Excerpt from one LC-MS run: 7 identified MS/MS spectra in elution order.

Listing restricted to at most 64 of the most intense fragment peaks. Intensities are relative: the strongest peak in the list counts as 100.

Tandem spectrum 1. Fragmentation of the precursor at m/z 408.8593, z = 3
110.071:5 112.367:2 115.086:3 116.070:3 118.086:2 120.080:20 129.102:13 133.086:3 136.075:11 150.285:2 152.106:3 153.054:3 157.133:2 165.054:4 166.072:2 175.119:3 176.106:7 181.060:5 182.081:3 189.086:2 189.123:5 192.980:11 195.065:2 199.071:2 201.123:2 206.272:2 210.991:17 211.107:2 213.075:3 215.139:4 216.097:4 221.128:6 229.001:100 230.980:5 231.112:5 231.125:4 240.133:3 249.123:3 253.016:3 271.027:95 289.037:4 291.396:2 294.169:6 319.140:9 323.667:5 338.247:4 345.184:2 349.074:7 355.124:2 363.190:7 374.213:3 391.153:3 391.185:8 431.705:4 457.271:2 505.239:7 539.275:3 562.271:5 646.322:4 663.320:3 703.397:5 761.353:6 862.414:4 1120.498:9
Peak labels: 110.071 is H immonium, 120.080 is F immonium, 136.075 is Y immonium, 182.081 is y1, 199.071 is b2-NH3, 216.097 is b2, 319.140 is y2, 323.667 is y5^2+, 431.705 is y7^2+, 505.239 is y8^2+, 646.322 is y5, 761.353 is y6, 1120.498 is y9-NH3
Assignment: SQFTDAQKHY
Est. probability: 99%
Formula: C54H77N15O18
Calculated mass: 1223.5571 Da
Error: -0.8 ppm
Matched intensity: 18%
Cleavages seen: 6 of 9
Species: Homo sapiens
Observed mass: 1223.556 Da
Stretches of unproven order: S1-Q2, A6-K8

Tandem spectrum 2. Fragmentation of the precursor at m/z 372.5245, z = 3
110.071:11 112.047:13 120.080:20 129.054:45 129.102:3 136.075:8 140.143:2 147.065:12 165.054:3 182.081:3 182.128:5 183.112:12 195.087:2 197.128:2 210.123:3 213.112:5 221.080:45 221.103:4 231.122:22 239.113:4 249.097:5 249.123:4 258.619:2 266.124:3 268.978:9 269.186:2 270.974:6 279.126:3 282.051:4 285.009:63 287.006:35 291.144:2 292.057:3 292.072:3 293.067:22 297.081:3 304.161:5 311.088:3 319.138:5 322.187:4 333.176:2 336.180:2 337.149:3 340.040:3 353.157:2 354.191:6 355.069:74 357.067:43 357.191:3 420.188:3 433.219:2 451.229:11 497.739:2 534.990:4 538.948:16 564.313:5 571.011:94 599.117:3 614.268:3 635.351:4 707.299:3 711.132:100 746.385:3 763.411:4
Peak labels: 110.071 is H immonium, 120.080 is F immonium, 322.187 is y2, 333.176 is b6^2+, 353.157 is b3, 433.219 is y3-H2O, 451.229 is y3, 564.313 is y4, 635.351 is y5, 746.385 is y6-NH3, 763.411 is y6
Assignment: SQHQAIERF
Est. probability: 90%
Formula: C48H74N16O15
Calculated mass: 1114.5520 Da
Error: -0.3 ppm
Matched intensity: 8%
Cleavages seen: 5 of 8
Species: Homo sapiens
Observed mass: 1114.552 Da
Stretches of unproven order: S1-H3, R8-F9

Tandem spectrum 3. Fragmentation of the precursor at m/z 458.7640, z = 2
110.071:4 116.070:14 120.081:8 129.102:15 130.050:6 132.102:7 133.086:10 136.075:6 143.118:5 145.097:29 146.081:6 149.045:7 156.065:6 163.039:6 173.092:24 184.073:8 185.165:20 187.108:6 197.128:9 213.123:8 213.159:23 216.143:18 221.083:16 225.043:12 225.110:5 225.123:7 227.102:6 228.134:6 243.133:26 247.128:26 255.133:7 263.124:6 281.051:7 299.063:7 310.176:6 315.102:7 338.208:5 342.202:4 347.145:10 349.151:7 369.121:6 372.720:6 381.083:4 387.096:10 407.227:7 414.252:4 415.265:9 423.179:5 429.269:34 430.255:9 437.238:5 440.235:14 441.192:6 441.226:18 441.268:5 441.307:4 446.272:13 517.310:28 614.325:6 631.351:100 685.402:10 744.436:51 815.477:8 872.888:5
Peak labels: 132.102 is y1, 145.097 is a2, 173.092 is b2, 372.720 is y7^2+, 446.272 is y4, 517.310 is y5, 614.325 is y6-NH3, 631.351 is y6, 744.436 is y7, 815.477 is y8
Assignment: TAINASRAL
Est. probability: 98%
Formula: C38H69N13O13
Calculated mass: 915.5138 Da
Error: -0.4 ppm
Matched intensity: 35%
Cleavages seen: 6 of 8
Species: Homo sapiens
Observed mass: 915.513 Da
Stretches of unproven order: S6-A8

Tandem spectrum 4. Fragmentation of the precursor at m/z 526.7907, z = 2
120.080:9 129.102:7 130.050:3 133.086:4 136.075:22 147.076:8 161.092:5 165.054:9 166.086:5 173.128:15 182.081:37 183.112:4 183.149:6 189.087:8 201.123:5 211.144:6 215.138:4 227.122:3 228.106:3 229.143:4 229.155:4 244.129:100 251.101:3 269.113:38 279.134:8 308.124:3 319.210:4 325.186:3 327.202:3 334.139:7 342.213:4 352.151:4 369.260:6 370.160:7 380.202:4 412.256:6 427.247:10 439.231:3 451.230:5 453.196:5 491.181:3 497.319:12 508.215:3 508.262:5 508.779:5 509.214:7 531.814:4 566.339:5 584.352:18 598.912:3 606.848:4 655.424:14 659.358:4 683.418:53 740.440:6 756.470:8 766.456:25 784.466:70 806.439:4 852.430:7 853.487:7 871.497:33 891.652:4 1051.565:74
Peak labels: 136.075 is Y immonium, 161.092 is internal-TS-CO, 173.128 is internal-VT-CO, 182.081 is y1, 183.112 is internal-VT-H2O, 189.087 is internal-TS, 201.123 is internal-VT, 251.101 is y2-H2O, 269.113 is y2, 342.213 is b6^2+, 352.151 is y3-H2O, 369.260 is b3, 370.160 is y3, 427.247 is b8-H2O^2+, 497.319 is b4, 566.339 is b5-H2O, 584.352 is b5, 655.424 is a6, 683.418 is b6, 756.470 is a7, 766.456 is b7-H2O, 784.466 is b7, 853.487 is b8-H2O, 871.497 is b8
Assignment: RVIQSVTSY
Est. probability: 99%
Formula: C46H77N13O15
Calculated mass: 1051.5662 Da
Error: +0.6 ppm
Matched intensity: 53%
Cleavages seen: 6 of 8
Species: Homo sapiens
Observed mass: 1051.567 Da
Stretches of unproven order: R1-I3

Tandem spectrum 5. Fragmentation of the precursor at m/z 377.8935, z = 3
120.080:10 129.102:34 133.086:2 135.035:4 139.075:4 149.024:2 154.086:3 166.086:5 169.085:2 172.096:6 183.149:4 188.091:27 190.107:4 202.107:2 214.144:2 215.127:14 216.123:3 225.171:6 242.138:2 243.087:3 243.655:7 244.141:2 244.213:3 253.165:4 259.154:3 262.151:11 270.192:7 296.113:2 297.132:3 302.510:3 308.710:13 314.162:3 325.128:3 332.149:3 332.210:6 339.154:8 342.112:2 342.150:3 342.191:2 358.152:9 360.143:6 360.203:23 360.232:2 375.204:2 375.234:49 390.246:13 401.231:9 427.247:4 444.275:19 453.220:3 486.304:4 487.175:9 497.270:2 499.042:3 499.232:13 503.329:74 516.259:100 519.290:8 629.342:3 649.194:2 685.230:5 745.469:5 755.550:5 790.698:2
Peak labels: 243.655 is y4-NH3^2+, 244.141 is internal-SR, 253.165 is b2-NH3, 270.192 is b2, 308.710 is y5^2+, 375.234 is y3, 401.231 is b3, 486.304 is y4-NH3, 499.232 is b4-NH3, 503.329 is y4, 516.259 is b4, 629.342 is b5
Assignment: RLMDIKSRL
Est. probability: 99%
Formula: C48H90N16O13S
Calculated mass: 1130.6594 Da
Error: -0.6 ppm
Matched intensity: 47%
Cleavages seen: 5 of 8
Species: Homo sapiens
Observed mass: 1130.659 Da
Stretches of unproven order: R1-L2, S7-L9

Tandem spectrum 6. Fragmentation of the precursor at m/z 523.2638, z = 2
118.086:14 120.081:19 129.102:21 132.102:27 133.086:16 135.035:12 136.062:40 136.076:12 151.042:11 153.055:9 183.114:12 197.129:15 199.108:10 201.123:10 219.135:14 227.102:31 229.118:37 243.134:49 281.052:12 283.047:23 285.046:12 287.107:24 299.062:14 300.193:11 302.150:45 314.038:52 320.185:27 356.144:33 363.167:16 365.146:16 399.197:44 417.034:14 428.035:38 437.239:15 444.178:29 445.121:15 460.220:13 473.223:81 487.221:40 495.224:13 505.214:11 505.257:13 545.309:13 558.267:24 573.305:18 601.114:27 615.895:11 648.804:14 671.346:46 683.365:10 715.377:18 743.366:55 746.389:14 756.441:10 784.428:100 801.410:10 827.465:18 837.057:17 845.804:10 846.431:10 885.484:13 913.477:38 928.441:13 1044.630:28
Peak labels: 118.086 is y1, 136.076 is Y immonium, 229.118 is y2-H2O, 363.167 is b3, 460.220 is b4, 473.223 is y4, 545.309 is a5, 573.305 is b5, 683.365 is y6, 846.431 is y7, 928.441 is b8
Assignment: AQYPLPEEV
Est. probability: 99%
Formula: C48H72N10O16
Calculated mass: 1044.5128 Da
Error: +0.3 ppm
Matched intensity: 16%
Cleavages seen: 5 of 8
Species: Homo sapiens
Observed mass: 1044.513 Da
Stretches of unproven order: A1-Q2, P6-E8

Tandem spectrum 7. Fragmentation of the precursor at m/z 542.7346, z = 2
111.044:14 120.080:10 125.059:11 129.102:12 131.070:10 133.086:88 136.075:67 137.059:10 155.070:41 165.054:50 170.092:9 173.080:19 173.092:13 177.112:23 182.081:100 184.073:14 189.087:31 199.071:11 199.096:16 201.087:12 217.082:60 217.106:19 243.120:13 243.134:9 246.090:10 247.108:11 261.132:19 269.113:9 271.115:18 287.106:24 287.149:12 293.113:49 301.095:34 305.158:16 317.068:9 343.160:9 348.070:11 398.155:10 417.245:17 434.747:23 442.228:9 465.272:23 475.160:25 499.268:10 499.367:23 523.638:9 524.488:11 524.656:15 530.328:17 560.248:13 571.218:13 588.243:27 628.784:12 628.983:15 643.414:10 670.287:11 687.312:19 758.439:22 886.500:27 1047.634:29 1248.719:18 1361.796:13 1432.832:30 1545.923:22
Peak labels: 136.075 is Y immonium, 182.081 is y1, 246.090 is b2, 293.113 is y2-H2O, 343.160 is internal-NDL, 398.155 is y3, 442.228 is internal-NDLV, 475.160 is b4, 560.248 is a5, 571.218 is b5-NH3, 588.243 is b5, 670.287 is b6-NH3, 687.312 is b6
Assignment: NMNDLVSEY
Est. probability: 99%
Formula: C45H69N11O18S
Calculated mass: 1083.4543 Da
Error: +0.3 ppm
Matched intensity: 26%
Cleavages seen: 5 of 8
Observed mass: 1083.455 Da
Stretches of unproven order: N1-M2, N3-D4, S7-E8

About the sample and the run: The biological source of the sample is Homo sapiens. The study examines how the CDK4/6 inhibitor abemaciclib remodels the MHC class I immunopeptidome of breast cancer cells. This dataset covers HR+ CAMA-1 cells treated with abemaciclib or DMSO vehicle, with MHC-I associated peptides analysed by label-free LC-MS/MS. The sample: strain: CAMA-1; material: cell line; health: breast adenocarcinoma (HR+); treatment: abemaciclib. The peptides went into the measurement without being digested by a protease. Run on LTQ FT.